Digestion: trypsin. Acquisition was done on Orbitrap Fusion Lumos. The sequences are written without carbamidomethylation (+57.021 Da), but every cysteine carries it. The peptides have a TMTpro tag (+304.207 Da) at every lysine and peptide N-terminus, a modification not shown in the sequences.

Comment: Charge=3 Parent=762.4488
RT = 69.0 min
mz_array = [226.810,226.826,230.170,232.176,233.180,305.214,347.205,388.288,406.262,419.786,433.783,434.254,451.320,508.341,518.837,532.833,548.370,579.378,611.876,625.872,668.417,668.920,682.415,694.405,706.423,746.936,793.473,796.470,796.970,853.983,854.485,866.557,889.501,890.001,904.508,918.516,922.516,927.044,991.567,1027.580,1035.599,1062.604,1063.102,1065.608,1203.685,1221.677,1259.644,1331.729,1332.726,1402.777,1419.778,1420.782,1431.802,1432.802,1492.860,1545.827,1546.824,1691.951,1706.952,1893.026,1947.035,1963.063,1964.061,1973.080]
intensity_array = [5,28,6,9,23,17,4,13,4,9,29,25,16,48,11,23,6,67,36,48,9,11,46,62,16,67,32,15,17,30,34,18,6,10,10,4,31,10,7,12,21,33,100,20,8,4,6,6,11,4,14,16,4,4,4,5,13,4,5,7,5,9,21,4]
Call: EKPTWLEVDAGK
Confidence in the match: near certain, 99%
PTMs: only the fixed ones; Calculated mass: 2284.3249 Da; Precursor error: -0.1 ppm; Backbone bonds with an ion: 10 of 11; Neutral mass: 2284.325 Da; Residues the ladder does not order: P3-T4
Matched peaks: whole tag = 305.214 | a1 = 406.262 | b2²⁺ = 433.783 | b1 = 434.254 | y1 = 451.320 | y2 = 508.341 | b4²⁺ = 532.833 | y3 = 579.378 | b5²⁺ = 625.872 | b6²⁺ = 682.415 | y4 = 694.405 | b7²⁺ = 746.936 | y5 = 793.473 | b8²⁺ = 796.470 | b8²⁺+i = 796.970 | b9²⁺ = 853.983 | b9²⁺+i = 854.485 | b2 = 866.557 | b10²⁺ = 889.501 | b10²⁺+i = 890.001 | y6-H2O = 904.508 | y6 = 922.516 | y7 = 1035.599 | y8 = 1221.677 | y10 = 1419.778 | y10+i = 1420.782 | b7 = 1492.860 | b9 = 1706.952